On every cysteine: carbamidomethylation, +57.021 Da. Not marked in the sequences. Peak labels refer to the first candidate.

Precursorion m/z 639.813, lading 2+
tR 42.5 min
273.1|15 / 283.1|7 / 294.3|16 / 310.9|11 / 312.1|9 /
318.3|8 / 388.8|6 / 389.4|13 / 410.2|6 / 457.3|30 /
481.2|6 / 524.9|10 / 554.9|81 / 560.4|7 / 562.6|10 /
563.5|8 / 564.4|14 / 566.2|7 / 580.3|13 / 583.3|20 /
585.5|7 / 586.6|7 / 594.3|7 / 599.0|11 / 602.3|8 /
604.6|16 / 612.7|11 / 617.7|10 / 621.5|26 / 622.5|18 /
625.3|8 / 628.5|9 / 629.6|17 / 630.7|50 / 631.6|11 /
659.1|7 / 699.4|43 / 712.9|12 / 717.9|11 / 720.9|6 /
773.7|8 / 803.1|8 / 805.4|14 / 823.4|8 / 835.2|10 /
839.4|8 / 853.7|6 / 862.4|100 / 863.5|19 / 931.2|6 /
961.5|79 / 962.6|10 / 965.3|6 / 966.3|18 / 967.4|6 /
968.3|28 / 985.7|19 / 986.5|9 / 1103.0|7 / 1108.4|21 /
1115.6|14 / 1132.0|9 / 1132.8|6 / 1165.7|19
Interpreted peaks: 294.3 [y2+ +FK]; 457.3 [y3+ +Y]; 585.5 [y4+ +Q]; 699.4 [y5+ +N]; 862.4 [y6+ +M(diox)]; 961.5 [y7+ +V]; 481.2 [y7++]; 1108.4 [y8+ +F]; 554.9 [y8++]; 1165.7 [y9+ +G]; 583.3 [y9++]; 318.3 [b3+ +LGF]; 580.3 [b5+ +VM(diox)]; 985.7 [b8+ +NQY]; 805.4 [b7-NH3+]; 1115.6 [b9-NH3+]; 389.4 [a4+]; 630.7 [precursor-H2O++]; 863.5 [y6+ isotope]; 962.6 [y7+ isotope]; 986.5 [b8+ isotope]
Putative peptide: LGFVM(diox)NQYFK
Est. probability: 90%
Modified residues: dioxidation on M5; Molecular formula: C60H87N13O16S; Calculated monoisotopic mass: 1277.6114 Da; Backbone bonds with an ion: 8 of 9; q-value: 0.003; Order not fixed by the main ion series: F9-K10

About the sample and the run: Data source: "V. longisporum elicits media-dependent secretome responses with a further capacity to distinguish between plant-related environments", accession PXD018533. The biological material was derived from Verticillium longisporum. Sample conditions: strain: Vl43; material: culture supernatant (exoproteome); medium: simulated xylem medium; time: 4 days in test medium after 4 days pre-culture. Digestion: trypsin. Spectra were acquired by CID fragmentation; the instrument was LTQ Orbitrap Velos. Expect fragment mass errors of up to 0.5 m/z.